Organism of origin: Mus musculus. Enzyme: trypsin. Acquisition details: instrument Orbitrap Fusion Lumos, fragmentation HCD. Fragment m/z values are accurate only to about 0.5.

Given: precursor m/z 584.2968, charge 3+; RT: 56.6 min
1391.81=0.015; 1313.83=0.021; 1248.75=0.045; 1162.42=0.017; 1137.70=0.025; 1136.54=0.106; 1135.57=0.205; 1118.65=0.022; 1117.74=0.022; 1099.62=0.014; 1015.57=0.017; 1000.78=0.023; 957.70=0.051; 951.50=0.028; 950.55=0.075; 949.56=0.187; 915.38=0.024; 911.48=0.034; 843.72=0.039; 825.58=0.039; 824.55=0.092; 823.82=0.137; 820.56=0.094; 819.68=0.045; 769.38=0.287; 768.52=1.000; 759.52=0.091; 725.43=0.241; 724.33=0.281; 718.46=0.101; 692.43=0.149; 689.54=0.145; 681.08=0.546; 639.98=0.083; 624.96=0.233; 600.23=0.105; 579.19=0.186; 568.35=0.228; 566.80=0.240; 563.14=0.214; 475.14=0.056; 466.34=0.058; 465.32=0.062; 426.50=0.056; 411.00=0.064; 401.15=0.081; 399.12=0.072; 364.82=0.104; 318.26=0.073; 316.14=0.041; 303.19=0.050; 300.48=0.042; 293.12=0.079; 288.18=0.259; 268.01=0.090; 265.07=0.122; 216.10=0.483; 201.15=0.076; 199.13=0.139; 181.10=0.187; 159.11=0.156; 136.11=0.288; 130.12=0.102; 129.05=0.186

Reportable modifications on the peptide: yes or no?
No, none.

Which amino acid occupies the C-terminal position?
Lysine (K)

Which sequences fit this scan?
SQSAEIWEKLNFGNK (99%)

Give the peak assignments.
318.26 -> y3 +GNK; 465.32 -> y4 +F; 579.19 -> y5 +N; 692.43 -> y6 +L; 820.56 -> y7 +K; 949.56 -> y8 +E; 1135.57 -> y9 +W; 568.35 -> y9(2+); 1248.75 -> y10 +I; 624.96 -> y10(2+); 689.54 -> y11(2+) +E; 768.52 -> y13(2+) +SA; 216.10 -> b2 +SQ; 303.19 -> b3 +S; 129.05 -> y1-H2O; 759.52 -> y13-H2O(2+); 199.13 -> b2-NH3; 159.11 -> imm(W); 950.55 -> y8 M+1; 1136.54 -> y9 M+1

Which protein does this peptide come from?
Arginine/serine-rich coiled-coil protein 2 (Rsrc2, A2RTL5), residues 290 to 304.